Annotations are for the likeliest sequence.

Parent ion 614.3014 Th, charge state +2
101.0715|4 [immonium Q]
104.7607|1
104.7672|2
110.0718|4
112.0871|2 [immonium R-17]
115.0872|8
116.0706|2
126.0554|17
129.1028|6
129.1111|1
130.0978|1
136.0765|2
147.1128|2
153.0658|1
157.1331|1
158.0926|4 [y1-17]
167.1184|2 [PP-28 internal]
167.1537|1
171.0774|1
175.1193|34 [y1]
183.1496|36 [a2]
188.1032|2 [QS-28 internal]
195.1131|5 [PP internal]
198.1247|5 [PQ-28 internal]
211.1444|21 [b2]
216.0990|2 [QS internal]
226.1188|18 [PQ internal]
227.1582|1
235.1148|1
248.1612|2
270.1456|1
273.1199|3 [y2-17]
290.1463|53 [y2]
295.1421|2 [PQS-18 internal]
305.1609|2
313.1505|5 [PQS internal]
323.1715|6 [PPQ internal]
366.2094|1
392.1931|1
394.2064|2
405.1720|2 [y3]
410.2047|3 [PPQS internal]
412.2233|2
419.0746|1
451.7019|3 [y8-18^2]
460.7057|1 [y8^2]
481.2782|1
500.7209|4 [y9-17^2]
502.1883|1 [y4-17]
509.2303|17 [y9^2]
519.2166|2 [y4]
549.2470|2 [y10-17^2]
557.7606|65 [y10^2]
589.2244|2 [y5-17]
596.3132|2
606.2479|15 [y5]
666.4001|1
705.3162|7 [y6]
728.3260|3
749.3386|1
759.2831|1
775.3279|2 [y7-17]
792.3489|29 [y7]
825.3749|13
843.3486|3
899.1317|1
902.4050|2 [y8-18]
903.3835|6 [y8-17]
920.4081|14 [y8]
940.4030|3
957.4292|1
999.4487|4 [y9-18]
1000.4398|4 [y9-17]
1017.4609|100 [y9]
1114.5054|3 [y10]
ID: IPPQSVSNDDR, 0.99
Modifications: none; Formula: C50H82N16O20; Calculated mass: 1226.5891 Da; Intensity explained: 83%; Bonds covered: 10 of 10; Protein: ATP-dependent Clp protease ATP-binding subunit ClpA (clpA, A0ABR4RFD2); Protein positions: 451-461; Protein's organism: Bordetella bronchiseptica; Measured neutral mass: 1226.588 Da

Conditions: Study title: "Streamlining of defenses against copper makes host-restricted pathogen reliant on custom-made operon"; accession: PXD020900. This one is from Bordetella bronchiseptica. Conditions of this sample: material: cells; medium: Stainer-Scholte medium. Cleaved with trypsin. Acquisition was done on Q Exactive.